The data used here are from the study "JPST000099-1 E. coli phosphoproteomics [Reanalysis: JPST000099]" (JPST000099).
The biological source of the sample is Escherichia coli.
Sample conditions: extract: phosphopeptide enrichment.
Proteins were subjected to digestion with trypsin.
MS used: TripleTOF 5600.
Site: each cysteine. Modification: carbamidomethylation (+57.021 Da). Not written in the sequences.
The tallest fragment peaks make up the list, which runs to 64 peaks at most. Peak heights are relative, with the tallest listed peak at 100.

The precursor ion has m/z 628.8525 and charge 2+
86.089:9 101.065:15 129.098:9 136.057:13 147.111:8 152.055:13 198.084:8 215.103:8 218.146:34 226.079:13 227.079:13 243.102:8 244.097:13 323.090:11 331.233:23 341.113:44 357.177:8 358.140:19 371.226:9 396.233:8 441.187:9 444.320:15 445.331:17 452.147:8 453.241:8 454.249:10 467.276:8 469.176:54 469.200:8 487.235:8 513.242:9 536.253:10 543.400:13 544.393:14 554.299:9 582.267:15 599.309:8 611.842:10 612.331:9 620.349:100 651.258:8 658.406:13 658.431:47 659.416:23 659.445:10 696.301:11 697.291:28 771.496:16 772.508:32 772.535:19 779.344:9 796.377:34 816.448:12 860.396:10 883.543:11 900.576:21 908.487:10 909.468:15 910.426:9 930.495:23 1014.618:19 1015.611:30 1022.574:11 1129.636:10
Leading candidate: QNDQIDVLLAK
P(correct): 0.99
Error: +10.5 ppm
Explained intensity: 27%
Cleavages seen: 7 of 10
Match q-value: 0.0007
From protein: D-galactose/methyl-galactoside binding periplasmic protein MglB (mglB, P0AEE5)
Location: 71-81
Order taken from the database: Q1-D3, D6-V7
Explained peaks:
86.089 9 ?
101.065 15 ?
129.098 9 ?
136.057 13 ?
147.111 8 y1+
152.055 13 ?
198.084 8 ?
215.103 8 ?
218.146 34 y2+
226.079 13 b2-NH3+
227.079 13 ?
243.102 8 ?
244.097 13 ?
323.090 11 ?
331.233 23 y3+
341.113 44 b3-NH3+
357.177 8 internal-DQI
358.140 19 b3+
371.226 9 ?
396.233 8 ?
441.187 9 ?
444.320 15 y4+
445.331 17 ?
452.147 8 ?
453.241 8 ?
454.249 10 ?
467.276 8 ?
469.176 54 b4-NH3+
469.200 8 ?
487.235 8 ?
513.242 9 ?
536.253 10 ?
543.400 13 ?
544.393 14 ?
554.299 9 ?
582.267 15 ?
599.309 8 ?
611.842 10 ?
612.331 9 ?
620.349 100 ?
651.258 8 ?
658.406 13 y6+
658.431 47 ?
659.416 23 ?
659.445 10 ?
696.301 11 b6-H2O+
697.291 28 b6-NH3+
771.496 16 y7+
772.508 32 ?
772.535 19 ?
779.344 9 ?
796.377 34 ?
816.448 12 ?
860.396 10 ?
883.543 11 ?
900.576 21 ?
908.487 10 ?
909.468 15 ?
910.426 9 ?
930.495 23 ?
1014.618 19 ?
1015.611 30 ?
1022.574 11 ?
1129.636 10 ?